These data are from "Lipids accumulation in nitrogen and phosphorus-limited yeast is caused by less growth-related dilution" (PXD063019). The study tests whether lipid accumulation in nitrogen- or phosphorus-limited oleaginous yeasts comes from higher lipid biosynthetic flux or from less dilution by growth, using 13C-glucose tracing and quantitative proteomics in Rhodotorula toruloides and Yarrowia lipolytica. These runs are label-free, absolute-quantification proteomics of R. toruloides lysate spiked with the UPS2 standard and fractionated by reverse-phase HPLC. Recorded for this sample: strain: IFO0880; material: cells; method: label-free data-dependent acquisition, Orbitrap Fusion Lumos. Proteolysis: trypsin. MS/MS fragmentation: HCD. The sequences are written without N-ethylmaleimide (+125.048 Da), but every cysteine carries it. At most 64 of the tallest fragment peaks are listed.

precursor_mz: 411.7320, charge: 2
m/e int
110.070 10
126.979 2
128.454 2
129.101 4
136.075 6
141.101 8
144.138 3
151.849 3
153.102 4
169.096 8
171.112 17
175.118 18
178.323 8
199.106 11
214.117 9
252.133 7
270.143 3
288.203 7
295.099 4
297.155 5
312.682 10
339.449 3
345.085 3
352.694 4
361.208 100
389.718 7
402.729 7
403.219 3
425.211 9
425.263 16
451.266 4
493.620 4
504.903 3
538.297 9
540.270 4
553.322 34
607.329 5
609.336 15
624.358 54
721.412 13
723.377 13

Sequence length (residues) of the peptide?
Length: 7 residues.

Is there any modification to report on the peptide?
No reportable modification.

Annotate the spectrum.
175.118: y1
288.203: y2
425.263: y3
553.322: y4
624.358: y5
312.682: y5++
721.412: y6
361.208: y6++
199.106: b2
270.143: b3
607.329: y5-NH3
352.694: y6-NH3++
252.133: b3-H2O
171.112: a2
402.729: precursor-H2O++
403.219: precursor-NH3++
141.101: int. PA-CO
169.096: int. PA
297.155: int. PAQ
110.070: immonium H

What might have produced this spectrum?
TPAQHLR (confident, 99%)

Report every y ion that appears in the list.
y1, y2, y3, y4, y5 and y6.

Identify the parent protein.
Adenylate kinase (FGENESH: predicted gene_7.363, A0A0K3CHK1, Rhodotorula toruloides), residues 668 to 674; number of other genes with the same peptide: 1.